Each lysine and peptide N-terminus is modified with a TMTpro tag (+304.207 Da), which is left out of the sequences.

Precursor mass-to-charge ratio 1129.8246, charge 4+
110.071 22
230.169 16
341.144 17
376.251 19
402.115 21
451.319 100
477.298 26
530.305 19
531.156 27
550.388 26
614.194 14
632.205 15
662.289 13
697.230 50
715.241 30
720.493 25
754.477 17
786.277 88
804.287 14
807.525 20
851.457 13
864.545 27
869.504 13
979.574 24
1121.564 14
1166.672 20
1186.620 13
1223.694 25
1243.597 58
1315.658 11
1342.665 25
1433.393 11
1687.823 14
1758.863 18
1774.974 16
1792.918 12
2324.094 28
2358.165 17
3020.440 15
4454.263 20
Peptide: no reliable match
Neutral mass: 4515.269 Da

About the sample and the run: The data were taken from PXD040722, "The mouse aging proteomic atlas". The sample was sourced from Mus musculus. The sample: strain: C57BL/6J; genotype: wild type; mixed in run: ages 6, 15, 24 and 30 months. The peptides result from digestion with trypsin. The instrument in this experiment was Orbitrap Fusion Lumos.